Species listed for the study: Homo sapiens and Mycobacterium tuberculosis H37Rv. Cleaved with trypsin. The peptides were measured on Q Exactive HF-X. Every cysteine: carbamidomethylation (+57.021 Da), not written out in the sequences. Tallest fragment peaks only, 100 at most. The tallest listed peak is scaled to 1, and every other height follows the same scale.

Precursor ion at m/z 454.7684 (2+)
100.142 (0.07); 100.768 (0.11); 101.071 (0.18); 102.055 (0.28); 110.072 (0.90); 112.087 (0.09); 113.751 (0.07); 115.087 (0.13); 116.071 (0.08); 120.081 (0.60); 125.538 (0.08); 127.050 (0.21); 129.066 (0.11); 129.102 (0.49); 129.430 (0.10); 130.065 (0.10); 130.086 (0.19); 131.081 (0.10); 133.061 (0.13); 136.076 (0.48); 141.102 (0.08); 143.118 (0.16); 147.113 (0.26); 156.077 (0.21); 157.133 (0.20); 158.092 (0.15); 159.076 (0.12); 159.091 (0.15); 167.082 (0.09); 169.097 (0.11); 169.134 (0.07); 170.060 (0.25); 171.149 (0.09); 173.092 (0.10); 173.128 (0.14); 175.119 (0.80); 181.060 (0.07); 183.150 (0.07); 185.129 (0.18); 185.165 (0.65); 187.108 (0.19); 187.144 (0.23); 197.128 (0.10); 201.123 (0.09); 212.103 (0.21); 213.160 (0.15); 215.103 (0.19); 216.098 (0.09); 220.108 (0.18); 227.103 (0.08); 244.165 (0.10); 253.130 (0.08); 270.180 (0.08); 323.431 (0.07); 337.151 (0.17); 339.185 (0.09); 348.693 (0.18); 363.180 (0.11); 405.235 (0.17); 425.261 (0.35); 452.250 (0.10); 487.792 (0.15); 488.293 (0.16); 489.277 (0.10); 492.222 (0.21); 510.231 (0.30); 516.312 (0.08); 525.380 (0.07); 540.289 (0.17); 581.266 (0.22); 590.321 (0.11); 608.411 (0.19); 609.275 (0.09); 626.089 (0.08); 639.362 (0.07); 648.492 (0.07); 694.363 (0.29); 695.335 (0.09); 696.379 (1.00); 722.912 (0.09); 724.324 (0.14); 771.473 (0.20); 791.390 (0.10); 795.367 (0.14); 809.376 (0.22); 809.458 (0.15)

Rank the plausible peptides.
VLGVDHLR (0.99)

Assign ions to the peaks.
imm H = 110.072, imm R-NH3 = 112.087, y_1-NH3 = 158.092, y_1 = 175.119, a_2 = 185.165, b_2 = 213.160, b_3 = 270.180, y_6++ = 348.693, y_7++ = 405.235, y_3 = 425.261, y_4 = 540.289, y_5 = 639.362, y_6 = 696.379, y_7 = 809.458

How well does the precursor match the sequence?
The m/z calculates to 454.7693, so the error is -1.9 ppm.